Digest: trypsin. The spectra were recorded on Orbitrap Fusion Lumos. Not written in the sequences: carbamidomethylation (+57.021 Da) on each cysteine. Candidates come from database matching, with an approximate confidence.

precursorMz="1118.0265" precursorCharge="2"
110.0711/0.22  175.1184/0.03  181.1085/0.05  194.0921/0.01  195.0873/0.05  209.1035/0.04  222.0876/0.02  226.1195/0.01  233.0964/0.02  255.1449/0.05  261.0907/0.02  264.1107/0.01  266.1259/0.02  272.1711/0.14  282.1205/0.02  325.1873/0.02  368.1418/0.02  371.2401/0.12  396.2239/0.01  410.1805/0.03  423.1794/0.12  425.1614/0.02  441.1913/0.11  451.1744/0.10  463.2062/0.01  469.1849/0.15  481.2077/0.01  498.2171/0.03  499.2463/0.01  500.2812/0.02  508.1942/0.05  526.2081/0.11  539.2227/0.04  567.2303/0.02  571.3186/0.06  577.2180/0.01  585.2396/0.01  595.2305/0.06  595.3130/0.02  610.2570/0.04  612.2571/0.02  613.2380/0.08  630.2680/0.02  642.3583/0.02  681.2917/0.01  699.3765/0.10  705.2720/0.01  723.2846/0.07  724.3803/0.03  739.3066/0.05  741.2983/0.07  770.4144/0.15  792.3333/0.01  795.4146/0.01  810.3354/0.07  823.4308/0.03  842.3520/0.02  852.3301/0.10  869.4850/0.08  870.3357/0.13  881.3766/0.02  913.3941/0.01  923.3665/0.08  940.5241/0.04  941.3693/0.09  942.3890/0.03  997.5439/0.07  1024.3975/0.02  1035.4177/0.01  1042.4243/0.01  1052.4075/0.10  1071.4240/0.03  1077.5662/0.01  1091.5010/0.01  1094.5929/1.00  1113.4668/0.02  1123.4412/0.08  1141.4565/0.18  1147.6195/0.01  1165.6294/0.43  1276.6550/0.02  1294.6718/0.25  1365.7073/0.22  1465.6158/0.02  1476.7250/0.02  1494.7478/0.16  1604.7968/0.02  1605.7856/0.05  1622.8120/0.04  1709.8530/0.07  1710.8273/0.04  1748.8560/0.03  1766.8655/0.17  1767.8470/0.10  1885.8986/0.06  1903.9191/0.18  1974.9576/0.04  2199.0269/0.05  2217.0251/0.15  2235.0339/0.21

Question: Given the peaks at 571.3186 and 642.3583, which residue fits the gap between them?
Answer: The observed gap, 71.0397, agrees with the residue mass of alanine (A), 71.0371.

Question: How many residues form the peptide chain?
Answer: It has 23 residues.

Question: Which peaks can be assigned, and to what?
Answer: 110.0711 -> immonium H, 175.1184 -> y1, 181.1085 -> int AH-28, 195.0873 -> int HG, 209.1035 -> int AH, 226.1195 -> int APG, 233.0964 -> a2, 255.1449 -> y2-17, 261.0907 -> b2, 264.1107 -> int HGS-18, 266.1259 -> int AHG, 272.1711 -> y2, 282.1205 -> int HGS, 325.1873 -> int PGAV, 371.2401 -> y3, 396.2239 -> int PGAVA, 410.1805 -> int HGSQ, 441.1913 -> a4, 451.1744 -> b4-18, 469.1849 -> b4, 500.2812 -> y4, 508.1942 -> b5-18, 526.2081 -> b5, 571.3186 -> y5, 585.2396 -> a6, 595.2305 -> b6-18, 613.2380 -> b6, 642.3583 -> y6, 699.3765 -> y7, 723.2846 -> b7-18, 741.2983 -> b7, 770.4144 -> y8, 852.3301 -> b8-18, 869.4850 -> y9, 870.3357 -> b8, 923.3665 -> b9-18, 940.5241 -> y10, 941.3693 -> b9, 997.5439 -> y11, 1052.4075 -> b10-18, 1077.5662 -> y12-17, 1094.5929 -> y12, 1113.4668 -> a11, 1123.4412 -> b11-18, 1141.4565 -> b11, 1147.6195 -> y13-18, 1165.6294 -> y13, 1276.6550 -> y14-18, 1294.6718 -> y14, 1365.7073 -> y15, 1494.7478 -> y16, 1604.7968 -> y17-18, 1605.7856 -> y17-17, 1622.8120 -> y17, 1709.8530 -> y18, 1748.8560 -> y19-18, 1766.8655 -> y19, 1885.8986 -> y20-18, 1903.9191 -> y20, 1974.9576 -> y21, 2235.0339 -> precursor

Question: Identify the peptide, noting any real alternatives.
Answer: EMAHGSQEAEAPGAVAGAAEVPR
Probability correct: 0.99
Not ruled out: none

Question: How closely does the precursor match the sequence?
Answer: theoretical_mz=1118.0266; error=-0.1 ppm.

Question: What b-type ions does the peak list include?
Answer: b2, b4, b5, b6, b7, b8, b9 and b11.

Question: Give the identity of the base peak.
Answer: It is y12 at m/z 1094.5929: the last 12 residues (PGAVAGAAEVPR), charge 1+.

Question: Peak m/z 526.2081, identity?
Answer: The ion at m/z 526.2081 is b5, corresponding to the first 5 residues (EMAHG), charge 1+.